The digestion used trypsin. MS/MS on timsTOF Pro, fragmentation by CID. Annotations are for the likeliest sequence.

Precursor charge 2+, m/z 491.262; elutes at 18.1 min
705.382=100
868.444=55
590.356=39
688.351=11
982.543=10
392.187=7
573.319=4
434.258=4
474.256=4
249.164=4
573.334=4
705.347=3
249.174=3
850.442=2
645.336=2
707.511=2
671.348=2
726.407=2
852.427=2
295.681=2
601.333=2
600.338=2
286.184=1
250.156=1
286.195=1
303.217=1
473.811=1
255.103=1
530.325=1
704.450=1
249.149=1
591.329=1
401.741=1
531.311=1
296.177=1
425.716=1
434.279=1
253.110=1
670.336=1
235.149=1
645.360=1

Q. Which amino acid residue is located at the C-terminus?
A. That is arginine (R).

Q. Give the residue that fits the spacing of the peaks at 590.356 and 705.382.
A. For a gap of 115.026, the match is aspartate (D), with residue mass 115.027.

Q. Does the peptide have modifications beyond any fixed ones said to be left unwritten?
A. No modifications to list.

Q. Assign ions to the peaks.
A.
| m/z | ion |
|---|---|
| 249.164 | a(2) |
| 286.195 | y(2)-NH3 |
| 295.681 | y(5)++ |
| 303.217 | y(2) |
| 392.187 | b(3) |
| 425.716 | y(7)-H2O++ |
| 434.258 | y(3) |
| 474.256 | y(4)-NH3 |
| 573.319 | y(5)-NH3 |
| 590.356 | y(5) |
| 688.351 | y(6)-NH3 |
| 705.382 | y(6) |
| 850.442 | y(7)-H2O |
| 868.444 | y(7) |

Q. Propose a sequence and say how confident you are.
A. IYDVGMKR, firm, 99%

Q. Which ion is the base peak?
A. That's y(6) at m/z 705.382, in other words the last 6 residues (DVGMKR), charge 1+.